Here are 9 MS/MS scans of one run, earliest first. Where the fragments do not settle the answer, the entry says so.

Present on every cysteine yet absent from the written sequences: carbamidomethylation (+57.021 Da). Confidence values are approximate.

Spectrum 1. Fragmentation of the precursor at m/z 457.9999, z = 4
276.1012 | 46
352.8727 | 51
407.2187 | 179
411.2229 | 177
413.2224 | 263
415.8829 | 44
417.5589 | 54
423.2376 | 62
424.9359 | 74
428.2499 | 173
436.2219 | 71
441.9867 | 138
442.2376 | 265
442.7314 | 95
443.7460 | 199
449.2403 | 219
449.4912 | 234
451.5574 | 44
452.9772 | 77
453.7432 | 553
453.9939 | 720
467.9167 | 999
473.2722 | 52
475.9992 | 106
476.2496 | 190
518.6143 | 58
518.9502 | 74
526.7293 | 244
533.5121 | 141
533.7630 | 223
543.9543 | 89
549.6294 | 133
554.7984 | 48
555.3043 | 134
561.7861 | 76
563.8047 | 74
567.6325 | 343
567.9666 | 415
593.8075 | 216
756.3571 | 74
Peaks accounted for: 756.3571 [y6], 442.7314 [y7^2], 593.8075 [y10^2], 467.9167 [y12^3], 543.9543 [y14^3], 567.6325 [y15^3], 428.2499 [b4], 473.2722 [b9^2], 555.3043 [b15^3], 411.2229 [b4-NH3], 453.7432 [p-NH3^4], 453.9939 [p-NH3^4 isotope], 567.9666 [y15^3 isotope]
Interpretation: KAVESKSSKKGEKEFF
Chance of being right: 90%
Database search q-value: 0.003
Protein: Uncharacterized protein (CHLRE_01g011000v5, A8HP90)
Neutral mass: 1827.970 Da

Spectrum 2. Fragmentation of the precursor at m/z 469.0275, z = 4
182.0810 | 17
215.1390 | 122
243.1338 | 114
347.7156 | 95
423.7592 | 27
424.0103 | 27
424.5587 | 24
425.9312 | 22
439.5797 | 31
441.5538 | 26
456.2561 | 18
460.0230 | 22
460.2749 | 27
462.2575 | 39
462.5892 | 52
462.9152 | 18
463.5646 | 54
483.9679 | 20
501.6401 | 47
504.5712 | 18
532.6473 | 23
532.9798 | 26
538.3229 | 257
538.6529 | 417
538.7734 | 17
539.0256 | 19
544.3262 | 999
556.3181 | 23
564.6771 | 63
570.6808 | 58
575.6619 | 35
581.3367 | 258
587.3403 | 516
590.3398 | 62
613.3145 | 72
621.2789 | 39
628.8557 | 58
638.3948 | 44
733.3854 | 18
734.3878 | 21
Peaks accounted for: 182.0810 [y1], 347.7156 [y6^2], 638.3948 [y11^2], 425.9312 [y11^3], 501.6401 [y13^3], 544.3262 [y14^3], 587.3403 [y15^3], 243.1338 [b2], 590.3398 [b10^2], 564.6771 [b15^3], 581.3367 [b10-H2O^2], 215.1390 [a2]
Interpretation: LEQNLPKVKEGKKAKY
Chance of being right: 90%
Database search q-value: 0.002
Protein: Nucleolar protein 56 (CHLRE_12g525200v5, A0A2K3D4E7)
Neutral mass: 1872.081 Da

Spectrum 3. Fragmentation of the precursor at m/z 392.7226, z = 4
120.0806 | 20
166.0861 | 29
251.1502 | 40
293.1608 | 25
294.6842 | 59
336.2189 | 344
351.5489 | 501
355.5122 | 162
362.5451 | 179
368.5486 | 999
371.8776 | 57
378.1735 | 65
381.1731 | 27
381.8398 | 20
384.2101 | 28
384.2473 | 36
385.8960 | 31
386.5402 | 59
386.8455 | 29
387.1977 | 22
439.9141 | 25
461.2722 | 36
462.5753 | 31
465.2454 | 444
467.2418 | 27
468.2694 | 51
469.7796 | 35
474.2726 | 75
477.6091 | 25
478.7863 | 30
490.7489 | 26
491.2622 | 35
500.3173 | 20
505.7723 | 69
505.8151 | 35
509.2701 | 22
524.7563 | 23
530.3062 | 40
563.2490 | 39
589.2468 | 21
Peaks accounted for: 166.0861 [y1], 509.2701 [y4], 368.5486 [y9^3], 439.9141 [y11^3], 477.6091 [y12^3], 251.1502 [b2], 465.2454 [b4], 530.3062 [b9^2], 468.2694 [b12^3], 491.2622 [y4-H2O], 120.0806 [immonium F]
Interpretation: HLVDNRPVKTNKF
Chance of being right: 85%
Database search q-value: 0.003
Protein: Eukaryotic translation initiation factor 3 subunit 7 (CHLRE_05g242300v5, A0A2K3DSI2)
Neutral mass: 1566.861 Da

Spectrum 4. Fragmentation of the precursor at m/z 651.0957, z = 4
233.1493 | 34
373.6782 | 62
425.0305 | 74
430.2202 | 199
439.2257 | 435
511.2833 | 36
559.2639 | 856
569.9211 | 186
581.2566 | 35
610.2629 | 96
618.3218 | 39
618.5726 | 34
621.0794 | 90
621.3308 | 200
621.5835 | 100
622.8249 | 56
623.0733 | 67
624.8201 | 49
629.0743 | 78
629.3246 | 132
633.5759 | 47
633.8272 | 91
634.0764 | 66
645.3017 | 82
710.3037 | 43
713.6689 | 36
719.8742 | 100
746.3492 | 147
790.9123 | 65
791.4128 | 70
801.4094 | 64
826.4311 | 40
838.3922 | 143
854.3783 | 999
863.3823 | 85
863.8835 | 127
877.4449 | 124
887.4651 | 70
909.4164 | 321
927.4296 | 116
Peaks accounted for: 719.8742 [y12^2], 790.9123 [y14^2], 826.4311 [y15^2], 511.2833 [b12^2], 791.4128 [y14^2 isotope]
Interpretation: AAVARAAGPGQAAAPAPERERERADL
Chance of being right: 60%
Neutral mass: 2600.354 Da

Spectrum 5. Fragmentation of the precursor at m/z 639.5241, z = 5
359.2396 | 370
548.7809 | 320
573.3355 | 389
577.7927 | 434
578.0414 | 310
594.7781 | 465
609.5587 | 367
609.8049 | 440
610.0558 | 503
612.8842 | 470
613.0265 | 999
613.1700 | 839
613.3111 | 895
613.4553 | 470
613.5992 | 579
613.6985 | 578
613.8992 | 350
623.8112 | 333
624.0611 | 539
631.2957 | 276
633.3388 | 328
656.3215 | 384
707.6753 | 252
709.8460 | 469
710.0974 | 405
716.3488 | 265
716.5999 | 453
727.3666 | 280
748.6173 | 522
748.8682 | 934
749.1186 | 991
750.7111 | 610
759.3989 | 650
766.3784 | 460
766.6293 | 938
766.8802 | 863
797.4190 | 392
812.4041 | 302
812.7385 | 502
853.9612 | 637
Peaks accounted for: 359.2396 [y3], 573.3355 [y5], 759.3989 [y7], 750.7111 [b27^3], 812.4041 [b29^3], 812.7385 [b29^3 isotope]
Interpretation: VAPKEDGPSTTGRGAGGGGKAAAAGGAGQGEDVRAL
Chance of being right: 60%
Neutral mass: 3192.584 Da

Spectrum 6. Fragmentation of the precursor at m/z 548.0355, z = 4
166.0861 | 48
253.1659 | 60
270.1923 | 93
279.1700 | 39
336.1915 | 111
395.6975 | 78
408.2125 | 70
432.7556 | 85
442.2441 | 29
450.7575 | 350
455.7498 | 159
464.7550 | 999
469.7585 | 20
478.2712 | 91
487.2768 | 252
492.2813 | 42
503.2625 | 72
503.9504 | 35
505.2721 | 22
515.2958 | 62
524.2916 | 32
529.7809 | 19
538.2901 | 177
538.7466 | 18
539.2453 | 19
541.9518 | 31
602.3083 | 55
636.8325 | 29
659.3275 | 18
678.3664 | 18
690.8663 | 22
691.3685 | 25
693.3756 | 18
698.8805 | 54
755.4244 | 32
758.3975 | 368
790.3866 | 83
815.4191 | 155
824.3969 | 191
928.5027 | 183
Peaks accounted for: no ion series assigned
Interpretation: unknown
Neutral mass: 2188.113 Da

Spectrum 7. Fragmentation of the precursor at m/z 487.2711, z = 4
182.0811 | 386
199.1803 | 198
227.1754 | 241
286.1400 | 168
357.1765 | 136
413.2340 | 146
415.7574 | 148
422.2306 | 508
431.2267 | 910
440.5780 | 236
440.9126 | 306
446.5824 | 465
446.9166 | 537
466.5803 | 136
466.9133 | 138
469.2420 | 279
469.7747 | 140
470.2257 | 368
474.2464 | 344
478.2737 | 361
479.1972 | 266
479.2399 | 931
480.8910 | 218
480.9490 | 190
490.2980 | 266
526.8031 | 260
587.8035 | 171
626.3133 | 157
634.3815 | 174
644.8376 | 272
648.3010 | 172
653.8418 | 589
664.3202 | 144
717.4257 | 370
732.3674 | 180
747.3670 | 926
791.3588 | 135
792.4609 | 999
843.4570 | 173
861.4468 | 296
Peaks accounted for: no ion series assigned
Interpretation: none found
Neutral mass: 1945.055 Da

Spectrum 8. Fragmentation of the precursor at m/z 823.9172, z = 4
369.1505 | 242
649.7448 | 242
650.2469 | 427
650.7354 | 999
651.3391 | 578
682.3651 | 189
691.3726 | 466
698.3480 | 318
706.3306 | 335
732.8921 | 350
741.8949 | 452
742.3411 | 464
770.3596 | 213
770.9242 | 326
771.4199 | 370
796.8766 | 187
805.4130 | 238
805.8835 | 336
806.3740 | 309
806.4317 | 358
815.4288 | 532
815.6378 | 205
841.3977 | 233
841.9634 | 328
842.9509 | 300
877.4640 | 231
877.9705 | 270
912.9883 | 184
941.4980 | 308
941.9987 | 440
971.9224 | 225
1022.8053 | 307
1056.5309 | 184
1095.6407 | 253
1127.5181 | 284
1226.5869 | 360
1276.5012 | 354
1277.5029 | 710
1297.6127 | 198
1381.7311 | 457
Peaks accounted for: 651.3391 [y10^2], 770.9242 [y13^2], 806.4317 [y14^2], 841.9634 [y15^2], 877.4640 [y16^2], 912.9883 [y17^2], 941.4980 [y18^2], 706.3306 [b17^2], 770.3596 [b19^2], 805.8835 [b20^2], 841.3977 [b21^2], 796.8766 [b20-H2O^2], 771.4199 [y13^2 isotope], 877.9705 [y16^2 isotope], 941.9987 [y18^2 isotope]
Interpretation: RLPGGGGAGSDEAGTGAGAAAAPAAEPEERIRIM[Oxidation]L
Chance of being right: 60%
Neutral mass: 3291.640 Da

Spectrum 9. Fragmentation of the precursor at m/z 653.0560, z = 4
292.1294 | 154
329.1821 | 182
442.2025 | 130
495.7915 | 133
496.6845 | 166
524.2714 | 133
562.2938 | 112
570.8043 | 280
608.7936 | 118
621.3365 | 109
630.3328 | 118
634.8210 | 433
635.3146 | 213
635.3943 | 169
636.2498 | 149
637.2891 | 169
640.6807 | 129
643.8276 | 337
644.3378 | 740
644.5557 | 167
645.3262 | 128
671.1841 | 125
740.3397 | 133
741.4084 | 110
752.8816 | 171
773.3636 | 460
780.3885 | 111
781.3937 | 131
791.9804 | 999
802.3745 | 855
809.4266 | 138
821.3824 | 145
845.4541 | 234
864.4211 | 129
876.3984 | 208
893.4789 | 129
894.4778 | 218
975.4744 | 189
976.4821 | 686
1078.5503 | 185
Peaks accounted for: 292.1294 [y2], 752.8816 [y12^2], 809.4266 [y13^2], 496.6845 [b9^2], 740.3397 [b19^3], 773.3636 [b20^3], 802.3745 [b21^3], 329.1821 [int(AEK)]
Interpretation: CKDADSGEEIDCLAEKRLQVSW
Chance of being right: 60%
Neutral mass: 2608.195 Da

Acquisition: Taxonomy: Chlamydomonas reinhardtii. Native lysate fractionated on BioSep SEC-s-4000; fractions crosslinked with 0.5 mM DSSO for 1 h, ultrafiltered, reduced/alkylated, digested with trypsin or chymotrypsin, C18 desalted; Orbitrap Fusion Lumos, 135 min data-dependent MS2 (CID) and MS3 (HCD) crosslink method. Recorded for this sample: run type: fraction series; strain: UTEX 90; material: whole-cell native extract; treatment: DSSO crosslinking (0.5 mM, 1 hour); extract: size exclusion chromatography fraction of native extract; fraction: SEC fraction 13. The enzyme used for digestion was chymotrypsin. Instrument: Orbitrap Fusion Lumos, CID.